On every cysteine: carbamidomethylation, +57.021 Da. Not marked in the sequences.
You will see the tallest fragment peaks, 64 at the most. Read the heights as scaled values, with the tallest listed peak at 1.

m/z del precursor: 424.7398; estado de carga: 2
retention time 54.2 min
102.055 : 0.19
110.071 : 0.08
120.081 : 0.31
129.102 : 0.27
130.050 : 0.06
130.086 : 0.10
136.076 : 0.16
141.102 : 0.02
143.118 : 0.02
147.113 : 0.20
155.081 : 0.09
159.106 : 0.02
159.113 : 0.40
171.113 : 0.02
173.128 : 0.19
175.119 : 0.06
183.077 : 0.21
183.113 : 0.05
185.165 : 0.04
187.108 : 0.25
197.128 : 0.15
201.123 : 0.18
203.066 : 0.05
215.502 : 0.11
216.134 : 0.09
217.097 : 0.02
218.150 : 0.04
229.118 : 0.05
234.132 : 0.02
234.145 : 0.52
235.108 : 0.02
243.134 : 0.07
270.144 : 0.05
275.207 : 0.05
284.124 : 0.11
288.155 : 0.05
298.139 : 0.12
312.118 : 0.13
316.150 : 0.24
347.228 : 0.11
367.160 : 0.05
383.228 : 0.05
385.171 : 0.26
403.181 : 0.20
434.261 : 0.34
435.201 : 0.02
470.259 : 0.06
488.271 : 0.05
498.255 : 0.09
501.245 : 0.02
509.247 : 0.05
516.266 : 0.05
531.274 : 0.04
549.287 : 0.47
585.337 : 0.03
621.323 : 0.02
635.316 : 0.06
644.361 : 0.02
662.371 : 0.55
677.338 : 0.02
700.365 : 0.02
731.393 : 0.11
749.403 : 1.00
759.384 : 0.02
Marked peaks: 129.102 y1-18, 130.086 y1-17, 147.113 y1, 159.113 a2, 173.128 int. SI-28, 183.113 int. SI-18, 187.108 b2, 201.123 int. SI, 203.066 int. DS, 216.134 y2-18, 229.118 int. ID, 234.145 y2, 270.144 int. SIS-18, 288.155 int. SIS, 298.139 int. SID-18, 316.150 int. SID, 347.228 y3, 403.181 int. SIDS, 434.261 y4, 531.274 y5-18, 549.287 y5, 644.361 y6-18, 662.371 y6, 731.393 y7-18, 749.403 y7
Best candidate: VSIDSISK
Confidence: high, 99%
Modifications: none
Molecular formula: C36H65N9O14
Theoretical neutral mass: 847.4651 Da
Precursor mass error: -0.1 ppm
Measured neutral mass: 847.465 Da
Stretches of unproven order: none

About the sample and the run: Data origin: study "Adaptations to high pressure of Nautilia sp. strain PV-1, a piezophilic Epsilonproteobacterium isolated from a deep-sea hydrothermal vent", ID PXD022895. The sample was prepared from Nautilia sp. PV-1. Conditions of this sample: strain: PV-1; material: cells; genome: NZ_CP026530. The enzyme used for digestion was trypsin. Acquisition instrument: Q Exactive HF.